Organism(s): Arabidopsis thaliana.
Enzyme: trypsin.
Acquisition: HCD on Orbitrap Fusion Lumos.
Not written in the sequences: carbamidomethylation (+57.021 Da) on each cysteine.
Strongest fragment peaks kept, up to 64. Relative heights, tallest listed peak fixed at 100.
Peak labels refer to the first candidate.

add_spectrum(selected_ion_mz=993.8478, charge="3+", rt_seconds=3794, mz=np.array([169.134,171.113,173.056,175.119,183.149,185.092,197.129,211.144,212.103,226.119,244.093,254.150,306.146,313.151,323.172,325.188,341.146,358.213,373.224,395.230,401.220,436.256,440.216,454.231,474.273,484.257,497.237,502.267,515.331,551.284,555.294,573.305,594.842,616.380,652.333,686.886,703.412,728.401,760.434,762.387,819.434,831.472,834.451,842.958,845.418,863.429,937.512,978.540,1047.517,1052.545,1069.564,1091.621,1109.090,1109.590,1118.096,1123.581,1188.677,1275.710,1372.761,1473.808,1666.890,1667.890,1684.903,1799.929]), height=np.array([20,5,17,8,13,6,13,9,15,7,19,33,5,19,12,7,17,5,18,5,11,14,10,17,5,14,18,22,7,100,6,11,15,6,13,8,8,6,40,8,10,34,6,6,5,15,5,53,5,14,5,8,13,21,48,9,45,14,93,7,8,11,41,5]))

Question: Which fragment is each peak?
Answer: y1+ +R 175.119 | y5+ 515.331 | y6+ +T 616.380 | y7+ +S 703.412 | y8+ +G 760.434 | y9+ +A 831.472 | y10+ +F 978.540 | y11+ +I 1091.621 | y12+ +P 1188.677 | y12++ 594.842 | y13+ +S 1275.710 | y14+ +P 1372.761 | y14++ 686.886 | y15+ +T 1473.808 | y17+ +PN 1684.903 | y17++ 842.958 | y18+ +D 1799.929 | y21++ +PQL 1069.564 | y22++ +P 1118.096 | b1+ +[Carbamyl]-E 173.056 | b2+ +A 244.093 | b3+ +P 341.146 | b4+ +V 440.216 | b5+ +G 497.237 | y15-H2O++ 728.401 | y17-H2O+ 1666.890 | y17-NH3+ 1667.890 | y17-NH3++ 834.451 | y22-H2O++ 1109.090 | y22-NH3++ 1109.590 | a3+ 313.151 | int PV-CO 169.134 | int GL 171.113 | int PI-CO 183.149 | int PS 185.092 | int PV 197.129 | int PI 211.144 | int PN 212.103 | int PQ 226.119 | int PVG 254.150 | int GFT 306.146 | int PPQ 323.172 | int APVG 325.188 | int PIF 358.213 | int PSPI 395.230 | int PVGF 401.220 | int PPQL 436.256 | int PQLD 454.231 | int PVGFT 502.267 | int PPQLD 551.284 | int PIFAGS 573.305

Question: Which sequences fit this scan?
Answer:
1. [Carbamyl]-EAPVGFTPPQLDPNTPSPIFAGSTGGLLR, probability 0.90

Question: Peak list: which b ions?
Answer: b1, b2, b3, b4 and b5.